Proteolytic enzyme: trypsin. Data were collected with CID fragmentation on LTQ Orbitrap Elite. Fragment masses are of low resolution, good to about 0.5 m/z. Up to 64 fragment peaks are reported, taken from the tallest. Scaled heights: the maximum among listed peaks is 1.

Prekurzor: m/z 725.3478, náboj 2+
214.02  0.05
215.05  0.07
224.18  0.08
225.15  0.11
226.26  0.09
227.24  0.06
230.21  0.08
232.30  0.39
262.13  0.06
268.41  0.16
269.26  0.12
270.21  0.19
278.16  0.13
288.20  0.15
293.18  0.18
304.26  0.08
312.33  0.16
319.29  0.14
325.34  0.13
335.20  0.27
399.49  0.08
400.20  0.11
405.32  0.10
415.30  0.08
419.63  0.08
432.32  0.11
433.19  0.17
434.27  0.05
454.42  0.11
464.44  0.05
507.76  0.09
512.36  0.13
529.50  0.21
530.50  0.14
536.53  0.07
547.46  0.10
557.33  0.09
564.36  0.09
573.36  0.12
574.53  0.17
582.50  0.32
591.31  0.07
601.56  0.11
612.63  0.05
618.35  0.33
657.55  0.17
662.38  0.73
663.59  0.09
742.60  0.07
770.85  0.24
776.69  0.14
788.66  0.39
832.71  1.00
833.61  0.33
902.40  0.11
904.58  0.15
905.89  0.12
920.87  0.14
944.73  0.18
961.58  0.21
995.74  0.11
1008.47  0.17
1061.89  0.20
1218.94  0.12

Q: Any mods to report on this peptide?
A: No, none to report.

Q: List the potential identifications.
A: GETTTQGLDDLSGR (confidence 99%)

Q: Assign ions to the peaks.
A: 232.30 (y2) | 319.29 (y3) | 432.32 (y4) | 547.46 (y5) | 662.38 (y6) | 832.71 (y8) | 1061.89 (y10) | 288.20 (b3) | 618.35 (b6) | 788.66 (b8) | 215.05 (y2-NH3) | 415.30 (y4-NH3) | 529.50 (y5-H2O) | 270.21 (b3-H2O) | 601.56 (b6-NH3) | 657.55 (b7-H2O) | 833.61 (y8 iso1)

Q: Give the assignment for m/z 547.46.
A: Peak at m/z 547.46, assigned y5: the last 5 residues (DLSGR), charge 1+.

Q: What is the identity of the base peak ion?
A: What appears at m/z 832.71 is y8, namely the last 8 residues (GLDDLSGR), charge 1+.

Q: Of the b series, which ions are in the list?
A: b3, b6 and b8.

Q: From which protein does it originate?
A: Fructose-bisphosphate aldolase (Aldoart2, A6ZI47), residues 121 to 134.